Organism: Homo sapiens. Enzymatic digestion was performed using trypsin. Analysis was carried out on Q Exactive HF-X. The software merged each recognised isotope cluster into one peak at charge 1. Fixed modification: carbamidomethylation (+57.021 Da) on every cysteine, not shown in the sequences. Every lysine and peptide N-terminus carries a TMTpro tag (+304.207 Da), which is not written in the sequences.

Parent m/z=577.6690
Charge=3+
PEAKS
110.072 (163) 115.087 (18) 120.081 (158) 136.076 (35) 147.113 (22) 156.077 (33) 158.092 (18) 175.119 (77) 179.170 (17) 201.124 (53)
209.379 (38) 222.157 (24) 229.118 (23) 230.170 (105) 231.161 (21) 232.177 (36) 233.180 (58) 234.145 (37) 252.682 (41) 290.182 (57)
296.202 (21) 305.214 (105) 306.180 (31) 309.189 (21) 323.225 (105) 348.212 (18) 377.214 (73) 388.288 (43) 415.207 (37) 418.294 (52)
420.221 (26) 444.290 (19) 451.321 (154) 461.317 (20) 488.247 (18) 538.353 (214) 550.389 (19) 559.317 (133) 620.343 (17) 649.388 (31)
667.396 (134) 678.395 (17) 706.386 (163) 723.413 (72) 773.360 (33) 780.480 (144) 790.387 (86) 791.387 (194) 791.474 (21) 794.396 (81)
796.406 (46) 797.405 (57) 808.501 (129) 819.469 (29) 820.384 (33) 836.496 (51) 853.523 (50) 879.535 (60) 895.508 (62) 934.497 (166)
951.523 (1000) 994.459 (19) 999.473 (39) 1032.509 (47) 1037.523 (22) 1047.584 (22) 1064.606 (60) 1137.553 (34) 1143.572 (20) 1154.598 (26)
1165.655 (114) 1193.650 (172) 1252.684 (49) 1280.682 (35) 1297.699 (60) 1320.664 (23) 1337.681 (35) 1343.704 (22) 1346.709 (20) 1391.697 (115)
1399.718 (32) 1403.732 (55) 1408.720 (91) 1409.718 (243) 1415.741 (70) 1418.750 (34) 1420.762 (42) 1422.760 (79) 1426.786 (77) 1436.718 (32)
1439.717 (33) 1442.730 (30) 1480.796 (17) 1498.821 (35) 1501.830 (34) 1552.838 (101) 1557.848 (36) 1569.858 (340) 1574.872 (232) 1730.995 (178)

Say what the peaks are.
451.321 y1 +K
538.353 y2 +S
667.396 y3 +E
780.480 y4 +I
895.508 y5 +D
461.317 b1 +R
231.161 b1++
723.413 b3 +DF
836.496 b4 +I
951.523 b5 +D
1064.606 b6 +I
1193.650 b7 +E
1280.682 b8 +S
649.388 y3-H2O
1252.684 y8-H2O
559.317 b2-NH3
706.386 b3-NH3
819.469 b4-NH3
934.497 b5-NH3
1047.584 b6-NH3
808.501 a4
1165.655 a7
1730.995 prec
120.081 imm(F)
305.214 intact tag

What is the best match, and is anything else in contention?
RDFIDIESK [99%]

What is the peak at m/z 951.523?
Peak m/z 951.523 -> b5: the first 5 residues (RDFID), charge 1+.

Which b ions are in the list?
b1, b3, b4, b5, b6, b7 and b8.